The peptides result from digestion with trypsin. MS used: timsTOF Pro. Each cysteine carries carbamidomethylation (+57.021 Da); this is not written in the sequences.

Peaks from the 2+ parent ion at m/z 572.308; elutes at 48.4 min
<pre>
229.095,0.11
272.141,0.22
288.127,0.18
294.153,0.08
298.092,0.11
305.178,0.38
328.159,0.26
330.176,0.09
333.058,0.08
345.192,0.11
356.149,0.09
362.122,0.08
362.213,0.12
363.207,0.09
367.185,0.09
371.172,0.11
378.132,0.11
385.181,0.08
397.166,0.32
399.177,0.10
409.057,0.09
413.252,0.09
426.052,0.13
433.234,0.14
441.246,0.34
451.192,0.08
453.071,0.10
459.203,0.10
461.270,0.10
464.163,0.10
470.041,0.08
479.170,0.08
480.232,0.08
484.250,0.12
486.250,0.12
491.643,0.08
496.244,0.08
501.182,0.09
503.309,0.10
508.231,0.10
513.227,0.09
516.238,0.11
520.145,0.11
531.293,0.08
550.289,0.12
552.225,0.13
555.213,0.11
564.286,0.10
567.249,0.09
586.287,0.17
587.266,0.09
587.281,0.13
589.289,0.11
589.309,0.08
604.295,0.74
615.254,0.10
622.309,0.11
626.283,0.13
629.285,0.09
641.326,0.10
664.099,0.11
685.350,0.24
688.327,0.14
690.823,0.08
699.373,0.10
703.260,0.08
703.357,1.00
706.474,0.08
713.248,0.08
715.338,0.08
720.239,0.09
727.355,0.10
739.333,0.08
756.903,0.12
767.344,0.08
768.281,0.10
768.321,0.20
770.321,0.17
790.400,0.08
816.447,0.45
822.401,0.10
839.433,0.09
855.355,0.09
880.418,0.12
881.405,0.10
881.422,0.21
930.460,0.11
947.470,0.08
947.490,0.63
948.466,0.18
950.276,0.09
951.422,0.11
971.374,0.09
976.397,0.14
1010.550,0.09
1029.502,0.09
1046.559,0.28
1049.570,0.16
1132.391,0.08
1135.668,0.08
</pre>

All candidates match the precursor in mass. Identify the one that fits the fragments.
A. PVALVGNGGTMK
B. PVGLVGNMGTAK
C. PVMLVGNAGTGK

C fits best. Matches among the b and y ions: 2 for A, 2 for B and 8 for C.

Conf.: near certain
What each peak is: y_3 +TGK at 305.178 | y_5 +AG at 433.234 | y_7 +GN at 604.295 | y_8 +V at 703.357 | y_9 +L at 816.447 | y_10 +M at 947.490 | y_11 +V at 1046.559 | b_3 +PVM at 328.159 | b_4 +L at 441.246 | b_9 at 839.433 | y_7-H2O at 586.287 | y_7-NH3 at 587.266 | y_8-H2O at 685.350 | y_10-NH3 at 930.460 | b_9-NH3 at 822.401 | a_4 at 413.252